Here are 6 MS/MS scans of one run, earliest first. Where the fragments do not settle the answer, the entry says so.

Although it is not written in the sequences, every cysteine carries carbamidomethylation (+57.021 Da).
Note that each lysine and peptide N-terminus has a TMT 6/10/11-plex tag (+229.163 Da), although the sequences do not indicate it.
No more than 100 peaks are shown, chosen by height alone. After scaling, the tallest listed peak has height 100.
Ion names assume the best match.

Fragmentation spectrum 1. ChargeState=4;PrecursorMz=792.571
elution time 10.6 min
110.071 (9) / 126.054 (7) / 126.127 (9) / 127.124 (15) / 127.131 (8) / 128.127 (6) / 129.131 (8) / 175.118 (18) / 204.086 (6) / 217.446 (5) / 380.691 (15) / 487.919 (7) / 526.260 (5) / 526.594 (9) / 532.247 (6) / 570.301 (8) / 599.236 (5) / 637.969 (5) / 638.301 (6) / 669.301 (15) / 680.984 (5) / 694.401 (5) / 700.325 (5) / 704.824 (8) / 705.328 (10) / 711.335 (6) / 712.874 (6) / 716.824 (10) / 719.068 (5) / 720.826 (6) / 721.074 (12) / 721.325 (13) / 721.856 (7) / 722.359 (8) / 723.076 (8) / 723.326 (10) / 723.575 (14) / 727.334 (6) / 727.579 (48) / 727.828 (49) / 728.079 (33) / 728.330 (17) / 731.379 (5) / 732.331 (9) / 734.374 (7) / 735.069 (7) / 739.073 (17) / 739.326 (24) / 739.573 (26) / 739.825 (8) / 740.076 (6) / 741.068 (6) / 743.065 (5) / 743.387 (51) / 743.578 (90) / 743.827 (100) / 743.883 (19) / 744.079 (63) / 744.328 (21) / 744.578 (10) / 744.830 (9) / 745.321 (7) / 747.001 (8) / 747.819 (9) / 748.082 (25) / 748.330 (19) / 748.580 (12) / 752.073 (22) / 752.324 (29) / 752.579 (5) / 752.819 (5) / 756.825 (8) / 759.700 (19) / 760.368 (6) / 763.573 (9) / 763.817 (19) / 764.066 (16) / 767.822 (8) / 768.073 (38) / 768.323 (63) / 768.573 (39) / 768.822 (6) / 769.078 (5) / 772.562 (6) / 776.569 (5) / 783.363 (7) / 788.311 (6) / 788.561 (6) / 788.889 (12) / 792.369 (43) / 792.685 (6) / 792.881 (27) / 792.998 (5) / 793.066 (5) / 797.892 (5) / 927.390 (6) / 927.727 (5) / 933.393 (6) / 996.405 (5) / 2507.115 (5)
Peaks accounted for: 175.12 y1 +R, 532.25 y4 +QND, 669.30 y5 +H, 599.24 y9^2, 760.37 b5, 380.69 b5^2, 996.41 y8-64, 731.38 b9-98^2, 788.89 b10-98^2, 768.07 p-98^4, 776.57 p-64^4, 788.31 p-17^4, 110.07 immonium H, 126.13 reporter, 127.12 reporter, 127.13 reporter, 128.13 reporter, 129.13 reporter, 768.32 p-98^4 iso1, 768.57 p-98^4 iso2, 768.82 p-98^4 iso3, 788.56 p-17^4 iso1
Best match: GSRDDKTCT(ph)DS(ph)EHEM(ox)DHQNDR [55%] / GSRDDKT(ph)CTDS(ph)EHEM(ox)DHQNDR [35%]
The site of the modification is ambiguous.
Measured neutral mass: 3166.255 Da

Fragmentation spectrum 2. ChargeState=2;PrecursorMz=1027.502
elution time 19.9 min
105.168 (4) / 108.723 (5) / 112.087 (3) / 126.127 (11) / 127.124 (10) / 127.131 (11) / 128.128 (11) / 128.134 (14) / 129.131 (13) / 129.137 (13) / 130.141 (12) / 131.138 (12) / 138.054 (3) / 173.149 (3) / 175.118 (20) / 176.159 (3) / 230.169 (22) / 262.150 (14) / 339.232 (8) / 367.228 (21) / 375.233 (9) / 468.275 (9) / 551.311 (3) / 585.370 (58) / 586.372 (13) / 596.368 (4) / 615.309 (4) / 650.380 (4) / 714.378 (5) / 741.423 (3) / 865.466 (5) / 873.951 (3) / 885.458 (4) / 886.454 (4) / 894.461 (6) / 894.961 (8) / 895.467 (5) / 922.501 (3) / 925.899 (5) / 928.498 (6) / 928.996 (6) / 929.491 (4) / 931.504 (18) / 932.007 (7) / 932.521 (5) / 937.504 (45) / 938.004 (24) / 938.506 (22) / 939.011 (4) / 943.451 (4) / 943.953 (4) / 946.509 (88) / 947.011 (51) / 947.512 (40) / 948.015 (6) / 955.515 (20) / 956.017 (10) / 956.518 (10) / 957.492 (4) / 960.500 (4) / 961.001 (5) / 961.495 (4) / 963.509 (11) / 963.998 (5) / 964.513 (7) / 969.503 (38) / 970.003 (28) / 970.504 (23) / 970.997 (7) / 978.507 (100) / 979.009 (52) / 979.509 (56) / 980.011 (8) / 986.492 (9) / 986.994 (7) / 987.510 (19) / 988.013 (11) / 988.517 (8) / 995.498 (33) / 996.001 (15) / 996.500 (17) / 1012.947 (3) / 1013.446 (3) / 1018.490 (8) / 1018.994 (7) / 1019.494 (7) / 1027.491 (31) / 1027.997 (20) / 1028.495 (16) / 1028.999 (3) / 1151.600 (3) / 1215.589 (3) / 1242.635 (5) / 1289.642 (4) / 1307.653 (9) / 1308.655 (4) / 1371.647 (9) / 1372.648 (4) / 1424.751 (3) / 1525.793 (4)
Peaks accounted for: 175.12 y1 +R, 262.15 y2 +S, 375.23 y3 +L, 585.37 y5 +PI, 367.23 b1 +H, 468.28 b2 +T, 615.31 b3 +M(ox), 714.38 b4 +V, 986.49 b7 +SQG, 1215.59 b9 +TQ, 741.42 y7-98, 1242.64 y12-98, 551.31 b3-64, 650.38 b4-64, 865.47 b6-64, 1151.60 b9-64, 1371.65 b11-98, 339.23 a1, 978.51 p-98^2, 995.50 p-64^2, 1018.49 p-18^2, 1027.49 p^2, 112.09 immonium R-17, 230.17 whole tag, 126.13 reporter, 127.12 reporter, 127.13 reporter, 128.13 reporter, 128.13 reporter, 129.13 reporter, 129.14 reporter, 130.14 reporter, 131.14 reporter, 586.37 y5 iso1, 979.01 p-98^2 iso1, 979.51 p-98^2 iso2, 980.01 p-98^2 iso3, 996.00 p-64^2 iso1, 996.50 p-64^2 iso2, 1018.99 p-18^2 iso1, 1019.49 p-18^2 iso2, 1028.00 p^2 iso1, 1028.50 p^2 iso2, 1029.00 p^2 iso3, 1372.65 b11-98 iso1
Best match: HTM(ox)VSQGTQSS(ph)PILSR [98%]
PTMs: oxidation on M3 and phosphorylation on S11
Measured neutral mass: 2052.989 Da

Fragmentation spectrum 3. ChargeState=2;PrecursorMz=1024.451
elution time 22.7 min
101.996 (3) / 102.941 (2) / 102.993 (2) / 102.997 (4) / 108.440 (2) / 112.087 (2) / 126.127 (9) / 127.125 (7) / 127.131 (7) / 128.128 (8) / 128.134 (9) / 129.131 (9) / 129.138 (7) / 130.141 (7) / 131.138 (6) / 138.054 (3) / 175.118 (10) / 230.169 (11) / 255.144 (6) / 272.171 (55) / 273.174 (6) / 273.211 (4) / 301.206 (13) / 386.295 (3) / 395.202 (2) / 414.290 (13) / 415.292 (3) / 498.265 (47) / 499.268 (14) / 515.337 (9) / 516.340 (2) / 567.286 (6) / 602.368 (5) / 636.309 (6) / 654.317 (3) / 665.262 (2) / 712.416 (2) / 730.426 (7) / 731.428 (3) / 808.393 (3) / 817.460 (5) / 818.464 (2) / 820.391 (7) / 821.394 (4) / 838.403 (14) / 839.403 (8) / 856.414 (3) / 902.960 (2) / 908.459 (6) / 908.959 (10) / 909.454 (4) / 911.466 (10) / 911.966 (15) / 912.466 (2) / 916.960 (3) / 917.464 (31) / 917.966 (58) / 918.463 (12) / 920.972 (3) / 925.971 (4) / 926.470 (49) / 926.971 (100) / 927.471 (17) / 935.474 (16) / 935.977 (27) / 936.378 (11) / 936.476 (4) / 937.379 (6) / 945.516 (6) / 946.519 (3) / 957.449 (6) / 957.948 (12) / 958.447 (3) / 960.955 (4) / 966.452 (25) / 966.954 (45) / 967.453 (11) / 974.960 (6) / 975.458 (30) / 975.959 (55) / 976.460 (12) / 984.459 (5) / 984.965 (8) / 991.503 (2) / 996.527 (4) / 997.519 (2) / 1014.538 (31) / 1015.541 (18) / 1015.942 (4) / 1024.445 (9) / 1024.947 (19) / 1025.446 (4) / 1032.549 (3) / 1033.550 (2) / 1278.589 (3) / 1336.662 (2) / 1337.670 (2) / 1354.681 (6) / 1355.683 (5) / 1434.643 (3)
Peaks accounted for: 175.12 y1 +R, 272.17 y2 +P, 498.27 y4 +PE, 665.26 y5 +S(ph), 936.38 y8 +PSS, 301.21 b1 +A, 414.29 b2 +L, 515.34 b3 +T, 602.37 b4 +S, 730.43 b5 +Q, 817.46 b6 +S, 945.52 b7 +Q, 255.14 y2-17, 567.29 y5-98, 654.32 y6-98, 838.40 y8-98, 712.42 b5-18, 1014.54 b8-98, 1278.59 b10-18, 273.21 a1, 386.30 a2, 975.46 p-98^2, 1015.94 p-17^2, 1024.45 p^2, 112.09 immonium R-17, 230.17 whole tag, 126.13 reporter, 127.13 reporter, 127.13 reporter, 128.13 reporter, 128.13 reporter, 129.13 reporter, 129.14 reporter, 130.14 reporter, 131.14 reporter, 273.17 y2 iso1, 415.29 b2 iso1, 499.27 y4 iso1, 516.34 b3 iso1, 731.43 b5 iso1, 818.46 b6 iso1, 839.40 y8-98 iso1, 937.38 y8 iso1, 946.52 b7 iso1, 975.96 p-98^2 iso1, 976.46 p-98^2 iso2, 1015.54 b8-98 iso1, 1024.95 p^2 iso1, 1025.45 p^2 iso2
Best match: ALTSQSQS(ph)PSSS(ph)PEPR [99%]
PTMs: phosphorylation on S8 and phosphorylation on S12
Measured neutral mass: 2046.887 Da

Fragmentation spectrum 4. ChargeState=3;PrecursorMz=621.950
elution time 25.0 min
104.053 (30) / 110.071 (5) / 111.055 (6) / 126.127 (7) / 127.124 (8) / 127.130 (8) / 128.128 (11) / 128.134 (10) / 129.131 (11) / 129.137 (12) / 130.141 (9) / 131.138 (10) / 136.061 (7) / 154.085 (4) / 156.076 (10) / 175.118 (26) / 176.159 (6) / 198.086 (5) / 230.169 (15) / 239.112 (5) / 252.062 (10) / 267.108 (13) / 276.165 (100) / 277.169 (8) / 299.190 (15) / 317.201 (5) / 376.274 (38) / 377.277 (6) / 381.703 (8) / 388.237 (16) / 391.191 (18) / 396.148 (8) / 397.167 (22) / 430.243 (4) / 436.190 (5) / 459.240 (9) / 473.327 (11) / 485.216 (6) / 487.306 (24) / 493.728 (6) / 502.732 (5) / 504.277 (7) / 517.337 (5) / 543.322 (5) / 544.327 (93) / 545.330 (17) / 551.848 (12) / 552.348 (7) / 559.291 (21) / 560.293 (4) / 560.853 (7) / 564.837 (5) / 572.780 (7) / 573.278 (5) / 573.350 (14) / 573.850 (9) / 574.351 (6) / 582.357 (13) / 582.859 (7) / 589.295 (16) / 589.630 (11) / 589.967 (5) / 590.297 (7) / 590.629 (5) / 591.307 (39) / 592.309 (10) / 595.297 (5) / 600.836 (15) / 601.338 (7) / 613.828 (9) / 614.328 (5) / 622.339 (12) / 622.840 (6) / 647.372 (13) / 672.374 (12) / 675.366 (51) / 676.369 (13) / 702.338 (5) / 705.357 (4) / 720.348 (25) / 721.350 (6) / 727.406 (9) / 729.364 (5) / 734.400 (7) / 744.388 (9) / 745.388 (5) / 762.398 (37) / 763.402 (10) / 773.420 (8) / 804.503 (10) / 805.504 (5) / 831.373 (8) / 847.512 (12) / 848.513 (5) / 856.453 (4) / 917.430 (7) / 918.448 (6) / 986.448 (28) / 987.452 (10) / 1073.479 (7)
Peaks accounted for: 175.12 y1 +R, 276.17 y2 +T, 391.19 y3 +D, 504.28 y4 +I, 591.31 y5 +S, 720.35 y6 +E, 317.20 b1 +S, 388.24 b2 +A, 487.31 b3 +V, 544.33 b4 +G, 675.37 b5 +M, 762.40 b6 +S, 702.34 y6-18, 831.37 y7-17, 917.43 y8-98, 502.73 y9-98^2, 744.39 b6-18, 918.45 b8-98, 647.37 a5, 734.40 a6, 104.05 immonium M, 230.17 whole tag, 126.13 reporter, 127.12 reporter, 127.13 reporter, 128.13 reporter, 128.13 reporter, 129.13 reporter, 129.14 reporter, 130.14 reporter, 131.14 reporter, 277.17 y2 iso1, 545.33 b4 iso1, 592.31 y5 iso1, 676.37 b5 iso1, 721.35 y6 iso1, 745.39 b6-18 iso1, 763.40 b6 iso1
Best match: SAVGMSSS(ph)QESIDTR [95%]
PTMs: phosphorylation on S8
Measured neutral mass: 1862.828 Da

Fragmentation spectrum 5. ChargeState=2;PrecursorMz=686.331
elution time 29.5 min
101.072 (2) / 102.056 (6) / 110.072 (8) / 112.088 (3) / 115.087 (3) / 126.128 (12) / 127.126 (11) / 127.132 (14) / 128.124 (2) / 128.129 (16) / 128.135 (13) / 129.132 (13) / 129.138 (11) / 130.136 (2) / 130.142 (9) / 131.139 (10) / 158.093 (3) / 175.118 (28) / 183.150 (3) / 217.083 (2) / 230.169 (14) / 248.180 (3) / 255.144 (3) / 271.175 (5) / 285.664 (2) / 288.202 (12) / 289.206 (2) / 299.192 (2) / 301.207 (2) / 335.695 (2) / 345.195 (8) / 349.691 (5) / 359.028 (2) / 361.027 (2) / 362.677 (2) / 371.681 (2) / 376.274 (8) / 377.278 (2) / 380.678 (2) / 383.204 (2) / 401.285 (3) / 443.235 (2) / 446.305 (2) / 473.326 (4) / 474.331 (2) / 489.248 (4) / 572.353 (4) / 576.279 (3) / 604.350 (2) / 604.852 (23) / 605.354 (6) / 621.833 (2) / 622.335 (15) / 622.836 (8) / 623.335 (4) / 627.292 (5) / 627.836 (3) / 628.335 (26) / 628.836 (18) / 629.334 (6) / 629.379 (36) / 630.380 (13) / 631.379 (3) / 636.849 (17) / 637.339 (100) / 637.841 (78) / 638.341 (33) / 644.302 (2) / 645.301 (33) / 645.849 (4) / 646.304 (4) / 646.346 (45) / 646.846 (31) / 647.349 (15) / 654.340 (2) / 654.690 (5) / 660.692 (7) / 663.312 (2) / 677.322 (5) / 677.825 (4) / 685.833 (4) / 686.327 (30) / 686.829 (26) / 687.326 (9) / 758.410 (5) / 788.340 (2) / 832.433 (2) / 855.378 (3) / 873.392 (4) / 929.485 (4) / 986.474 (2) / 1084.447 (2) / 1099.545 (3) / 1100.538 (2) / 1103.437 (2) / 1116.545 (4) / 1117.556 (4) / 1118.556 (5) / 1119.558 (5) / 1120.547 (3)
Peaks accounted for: 175.12 y1 +R, 288.20 y2 +L, 401.29 y3 +I, 629.38 y5 +PM, 345.20 b1 +D, 489.25 b3 +GS, 576.28 b4 +S, 1084.45 b8, 158.09 y1-17, 271.18 y2-17, 929.49 y9-98, 645.30 b5-98, 873.39 b7-98, 986.47 b8-98, 637.34 p-98^2, 677.32 p-18^2, 686.33 p^2, 112.09 immonium R-17, 230.17 whole tag, 126.13 reporter, 127.13 reporter, 127.13 reporter, 128.12 reporter, 128.13 reporter, 128.14 reporter, 129.13 reporter, 129.14 reporter, 130.14 reporter, 130.14 reporter, 131.14 reporter, 289.21 y2 iso1, 630.38 y5 iso1, 631.38 y5 iso2, 637.84 p-98^2 iso1, 638.34 p-98^2 iso2, 646.30 b5-98 iso1, 677.83 p-18^2 iso1, 686.83 p^2 iso1, 687.33 p^2 iso2
Best match: DGSSS(ph)PMILR [98%]
PTMs: phosphorylation on S5
Measured neutral mass: 1370.647 Da

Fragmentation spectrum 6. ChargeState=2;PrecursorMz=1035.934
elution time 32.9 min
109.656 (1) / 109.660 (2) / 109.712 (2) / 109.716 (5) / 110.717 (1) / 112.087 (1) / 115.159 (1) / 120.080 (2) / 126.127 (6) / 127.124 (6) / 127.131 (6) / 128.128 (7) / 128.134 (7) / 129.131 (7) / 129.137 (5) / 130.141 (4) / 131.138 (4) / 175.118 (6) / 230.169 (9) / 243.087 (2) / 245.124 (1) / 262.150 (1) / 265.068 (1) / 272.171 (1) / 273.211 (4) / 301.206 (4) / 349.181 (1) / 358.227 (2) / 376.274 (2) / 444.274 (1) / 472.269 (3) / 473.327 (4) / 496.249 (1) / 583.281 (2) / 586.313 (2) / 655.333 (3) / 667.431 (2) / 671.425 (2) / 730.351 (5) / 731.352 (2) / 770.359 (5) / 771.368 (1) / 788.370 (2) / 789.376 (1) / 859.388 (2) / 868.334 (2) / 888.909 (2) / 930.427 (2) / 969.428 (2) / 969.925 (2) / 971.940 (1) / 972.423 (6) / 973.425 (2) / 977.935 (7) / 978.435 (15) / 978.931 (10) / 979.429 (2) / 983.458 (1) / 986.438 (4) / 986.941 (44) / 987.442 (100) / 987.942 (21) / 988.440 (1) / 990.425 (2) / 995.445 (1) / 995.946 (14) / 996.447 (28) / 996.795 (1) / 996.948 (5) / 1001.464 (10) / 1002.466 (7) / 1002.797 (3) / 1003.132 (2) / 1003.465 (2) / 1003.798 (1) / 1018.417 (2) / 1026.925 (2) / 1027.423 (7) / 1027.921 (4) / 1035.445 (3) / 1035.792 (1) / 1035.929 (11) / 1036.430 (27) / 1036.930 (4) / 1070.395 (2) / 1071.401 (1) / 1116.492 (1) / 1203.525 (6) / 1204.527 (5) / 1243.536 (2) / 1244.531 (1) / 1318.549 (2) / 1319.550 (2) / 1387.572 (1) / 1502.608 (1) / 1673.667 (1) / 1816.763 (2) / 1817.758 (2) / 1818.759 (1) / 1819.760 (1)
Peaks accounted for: 175.12 y1 +R, 262.15 y2 +S, 349.18 y3 +S, 496.25 y4 +F, 583.28 y5 +S, 730.35 y6 +F, 859.39 y7 +E, 930.43 y8 +A, 1001.46 y9 +A, 1116.49 y10 +D, 1203.53 y11 +S, 1318.55 y12 +D, 301.21 b1 +A, 358.23 b2 +G, 472.27 b3 +N, 586.31 b4 +N, 868.33 b6 +S(ph)D, 1070.40 b8 +SD, 245.12 y2-17, 983.46 y9-18, 1387.57 y13-98, 655.33 b5-98, 770.36 b6-98, 972.42 b8-98, 1243.54 b11-98, 273.21 a1, 444.27 a3, 986.94 p-98^2, 1026.93 p-18^2, 1027.42 p-17^2, 1035.93 p^2, 112.09 immonium R-17, 120.08 immonium F, 230.17 whole tag, 126.13 reporter, 127.12 reporter, 127.13 reporter, 128.13 reporter, 128.13 reporter, 129.13 reporter, 129.14 reporter, 130.14 reporter, 131.14 reporter, 731.35 y6 iso1, 771.37 b6-98 iso1, 973.43 b8-98 iso1, 987.44 p-98^2 iso1, 987.94 p-98^2 iso2, 988.44 p-98^2 iso3, 1002.47 y9 iso1, 1003.47 y9 iso2, 1027.92 p-17^2 iso1, 1071.40 b8 iso1, 1204.53 y11 iso1, 1244.53 b11-98 iso1, 1319.55 y12 iso1
Best match: AGNNS(ph)DSDAAEFSFSSR [99%]
PTMs: phosphorylation on S5
Measured neutral mass: 2069.853 Da

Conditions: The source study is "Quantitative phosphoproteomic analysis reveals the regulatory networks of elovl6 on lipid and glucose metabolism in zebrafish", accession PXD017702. Organism(s): Danio rerio. The study asks how loss of the fatty acid elongase elovl6 rewires lipid and glucose metabolism in zebrafish liver. Livers of wild-type and elovl6 knockout fish (three fish pooled per sample, three samples per genotype) were analysed by transcriptomics, TMT proteomics and TMT phosphoproteomics. These runs are high-pH fractions of one TMT-labelled, phosphopeptide-enriched pool holding both genotypes. Liver lysis in 8 M urea, trypsin digestion, TMT labelling and pooling, high-pH reverse-phase fractionation into 6 fractions, IMAC phosphopeptide enrichment; nanoLC (EASY-nLC 1000) Q Exactive Plus DDA, HCD. Experimental condition: material: liver; extract: IMAC phosphopeptide enrichment; tmt mix: wild type and elovl6 knockout livers. Cleavage enzyme: trypsin. The fragmentation method was HCD, and the measurements were made on Q Exactive Plus.